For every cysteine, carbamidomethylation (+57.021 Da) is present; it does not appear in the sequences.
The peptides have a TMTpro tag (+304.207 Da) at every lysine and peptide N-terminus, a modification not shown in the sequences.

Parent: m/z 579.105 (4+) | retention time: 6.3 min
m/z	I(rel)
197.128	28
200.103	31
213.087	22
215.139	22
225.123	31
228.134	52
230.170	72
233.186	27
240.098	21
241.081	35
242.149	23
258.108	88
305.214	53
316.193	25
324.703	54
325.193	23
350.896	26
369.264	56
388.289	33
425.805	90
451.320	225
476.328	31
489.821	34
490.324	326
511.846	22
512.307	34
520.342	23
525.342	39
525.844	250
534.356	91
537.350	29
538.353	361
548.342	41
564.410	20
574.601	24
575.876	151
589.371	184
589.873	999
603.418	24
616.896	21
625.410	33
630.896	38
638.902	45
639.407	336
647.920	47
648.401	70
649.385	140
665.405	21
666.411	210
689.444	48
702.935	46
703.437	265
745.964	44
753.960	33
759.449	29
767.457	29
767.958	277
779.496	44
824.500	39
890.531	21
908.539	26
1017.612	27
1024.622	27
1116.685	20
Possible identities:
1. KLEAQVQELQSK - 99%
Formula: C84[13C]21H180N20[15N]6O30 | Calculated monoisotopic mass: 2312.3885 Da | Share of listed intensity explained: 74% | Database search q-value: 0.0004 | From protein: Myosin-11 (MYH11, P35749) | Residues: 1256-1267 | Species: Homo sapiens | Precursor neutral mass: 2312.391 Da
Fragment annotation: 589.87 = b5++; 538.35 = y2; 639.41 = b6++; 490.32 = b3++; 767.96 = b8++; 703.44 = b7++; 525.84 = b4++; 451.32 = y1; 666.41 = y3; 649.39 = y3-NH3; 425.81 = b2++; 258.11 = int QE; 648.40 = y3-H2O; 369.26 = b1++; 324.70 = y3-H2O++; 305.21 = whole tag; 228.13 = int QV; 779.50 = y4; 824.50 = b9++; 630.90 = b6-NH3++; 200.10 = int AQ; 759.45 = b8-NH3++; 908.54 = y5; 574.60 = prec-H2O++++; 242.15 = int LQ; 520.34 = y2-H2O; 325.19 = y3-NH3++; 240.10 = int QE-H2O; 890.53 = y5-H2O

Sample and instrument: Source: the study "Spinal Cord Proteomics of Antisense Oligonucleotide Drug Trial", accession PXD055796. Source organism: Homo sapiens. Recorded for this sample: run type: fraction series; material: spinal cord tissue; extract: high-pH reversed-phase peptide fraction; fraction: 05. The sample was digested using trypsin. Recorded with HCD fragmentation (instrument: Orbitrap Astral).